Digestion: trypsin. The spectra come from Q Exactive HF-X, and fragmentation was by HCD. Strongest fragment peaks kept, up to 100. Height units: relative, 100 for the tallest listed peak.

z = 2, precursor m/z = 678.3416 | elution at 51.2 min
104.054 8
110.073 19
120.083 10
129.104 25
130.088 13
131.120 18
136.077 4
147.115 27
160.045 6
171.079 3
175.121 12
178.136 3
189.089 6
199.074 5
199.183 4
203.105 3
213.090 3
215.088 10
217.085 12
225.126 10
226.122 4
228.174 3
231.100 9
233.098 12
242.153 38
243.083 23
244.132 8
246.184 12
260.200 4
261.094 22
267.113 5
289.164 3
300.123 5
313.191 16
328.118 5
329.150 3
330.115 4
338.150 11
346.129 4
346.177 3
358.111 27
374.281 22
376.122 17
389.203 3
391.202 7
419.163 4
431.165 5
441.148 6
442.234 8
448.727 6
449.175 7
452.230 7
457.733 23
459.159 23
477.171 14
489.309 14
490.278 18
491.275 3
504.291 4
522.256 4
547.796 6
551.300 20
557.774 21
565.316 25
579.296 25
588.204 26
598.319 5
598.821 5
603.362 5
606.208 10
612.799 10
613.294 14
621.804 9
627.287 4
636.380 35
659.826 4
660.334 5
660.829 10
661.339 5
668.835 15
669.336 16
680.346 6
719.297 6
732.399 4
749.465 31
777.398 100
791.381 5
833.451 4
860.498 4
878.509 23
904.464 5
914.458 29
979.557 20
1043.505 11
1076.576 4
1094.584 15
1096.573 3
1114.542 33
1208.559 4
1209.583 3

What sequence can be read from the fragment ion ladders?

The precursor's neutral mass is 1354.669 Da, given m/z 678.3416 and charge 2+.

y ladder, read from the C-terminal end, beginning with water plus a proton (19.018):
y1 175.121: +156.103 = R
y2 289.164: +114.043 = N
y3 452.230: +163.066 = Y
y4 565.316: +113.086 = L/I
y5 680.346: +115.030 = D
y6 777.398: +97.052 = P
y7 914.458: +137.060 = H
y8 1043.505: +129.047 = E
y9 1114.542: +71.037 = A
How far from the last y ion to MH+? 241.13 = maybe L/I + Q; order not shown

In the b series, reading runs from the N-terminus and begins at a proton (1.007):
b2 242.153: +241.146 = maybe L/I + Q; order not shown
b3 313.191: +71.038 = A
b4 442.234: +129.043 = E
b5 579.296: +137.062 = H
b7 791.381: +212.085 = maybe D + P; order not shown
b8 904.464: +113.083 = L/I
The last b ion falls 433.20 short of MH+ minus water, which corresponds to a gap of unknown composition

The steps fix [241.146 Da]AEHPDLYNR, where a mass stands for residues that they leave open. Each L may be isoleucine.

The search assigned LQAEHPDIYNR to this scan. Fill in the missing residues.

LQ weighs 241.143, for the gap of 241.146.
Whole peptide: calculated 1354.663 Da, measured 1354.669.

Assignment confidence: high
Annotated peaks:
m/z 777.398: y6
m/z 242.153: b2
m/z 1114.542: y9
m/z 914.458: y7
m/z 565.316: y4
m/z 579.296: b5
m/z 457.733: y7^2
m/z 557.774: y9^2
m/z 551.300: a5
m/z 110.073: imm(H)
m/z 313.191: b3
m/z 669.336: p-H2O^2
m/z 613.294: y10-NH3^2
m/z 175.121: y1
m/z 1043.505: y8
m/z 338.150: internal AEH
m/z 225.126: b2-NH3
m/z 612.799: y10-H2O^2
m/z 621.804: y10^2
m/z 442.234: b4
m/z 391.202: internal IYN
m/z 452.230: y3
m/z 448.727: y7-H2O^2
m/z 680.346: y5
m/z 791.381: b7
m/z 904.464: b8
m/z 136.077: imm(Y)
m/z 522.256: y8^2
m/z 389.203: y6^2
m/z 289.164: y2
m/z 329.150: internal QAE